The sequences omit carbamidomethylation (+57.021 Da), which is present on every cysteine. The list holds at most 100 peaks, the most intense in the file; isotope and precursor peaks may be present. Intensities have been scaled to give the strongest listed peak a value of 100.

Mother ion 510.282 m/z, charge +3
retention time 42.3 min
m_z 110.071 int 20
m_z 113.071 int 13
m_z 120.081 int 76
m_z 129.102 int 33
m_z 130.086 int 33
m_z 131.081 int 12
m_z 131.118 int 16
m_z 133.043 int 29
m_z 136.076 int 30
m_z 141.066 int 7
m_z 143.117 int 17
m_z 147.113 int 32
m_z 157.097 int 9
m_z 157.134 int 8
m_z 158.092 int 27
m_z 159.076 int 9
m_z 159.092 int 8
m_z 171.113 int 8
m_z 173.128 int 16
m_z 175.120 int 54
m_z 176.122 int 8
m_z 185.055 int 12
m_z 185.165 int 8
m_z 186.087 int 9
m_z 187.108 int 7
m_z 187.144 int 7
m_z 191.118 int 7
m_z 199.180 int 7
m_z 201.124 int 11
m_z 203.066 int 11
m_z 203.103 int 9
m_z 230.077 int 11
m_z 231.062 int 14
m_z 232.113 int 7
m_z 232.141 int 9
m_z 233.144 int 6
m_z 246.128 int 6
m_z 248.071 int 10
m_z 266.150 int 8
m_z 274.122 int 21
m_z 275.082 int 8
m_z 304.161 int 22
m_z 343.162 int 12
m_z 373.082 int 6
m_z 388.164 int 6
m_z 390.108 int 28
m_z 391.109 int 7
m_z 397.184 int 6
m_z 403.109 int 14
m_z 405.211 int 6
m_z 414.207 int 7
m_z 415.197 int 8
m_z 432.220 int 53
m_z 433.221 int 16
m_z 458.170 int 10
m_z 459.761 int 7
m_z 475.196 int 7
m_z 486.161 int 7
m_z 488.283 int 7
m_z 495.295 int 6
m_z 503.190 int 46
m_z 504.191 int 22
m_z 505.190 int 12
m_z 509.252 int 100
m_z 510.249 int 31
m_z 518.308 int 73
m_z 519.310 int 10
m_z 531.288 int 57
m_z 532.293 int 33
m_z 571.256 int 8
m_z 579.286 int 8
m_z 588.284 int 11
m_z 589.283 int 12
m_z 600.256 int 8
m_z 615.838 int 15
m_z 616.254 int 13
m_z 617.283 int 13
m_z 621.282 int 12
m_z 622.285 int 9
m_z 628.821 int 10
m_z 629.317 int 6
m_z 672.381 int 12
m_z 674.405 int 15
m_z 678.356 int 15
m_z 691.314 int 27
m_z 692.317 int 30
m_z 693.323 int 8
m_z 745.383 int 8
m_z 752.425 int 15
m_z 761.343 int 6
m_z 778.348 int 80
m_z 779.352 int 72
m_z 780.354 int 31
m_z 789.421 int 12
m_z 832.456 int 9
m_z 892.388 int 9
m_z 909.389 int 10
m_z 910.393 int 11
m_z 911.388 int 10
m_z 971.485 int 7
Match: NALLSEERNELLK
How sure: probable, 90%
Formula: C65H113N19O23
Monoisotopic mass: 1527.8257 Da
Share of listed intensity explained: 9%
Backbone bonds with an ion: 4 of 12
Precursor neutral mass: 1527.824 Da
Ions assigned: 129.102 (y1-H2O); 130.086 (y1-NH3); 147.113 (y1); 158.092 (a2); 186.087 (b2); 187.144 (y3^2); 615.838 (y10^2); 672.381 (y11^2)
Probable co-eluting peptide: LCNDLMSCVQER (3+, m/z 508.89): 175.120 (y1); 274.122 (b2); 304.161 (y2); 388.164 (b3); 432.220 (y3); 503.190 (b4); 531.288 (y4); 778.348 (y6); 909.389 (y7)

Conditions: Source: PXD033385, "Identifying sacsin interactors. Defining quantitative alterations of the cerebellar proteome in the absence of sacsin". The study covers Homo sapiens and Mus musculus. Sample details: strain: C57BL/6; material: cerebellum; genotype: Sacs knockout; extract: whole tissue lysate (8 M urea); method: Orbitrap Exploris 480. The sample was digested using trypsin. Precursor fragmentation: HCD.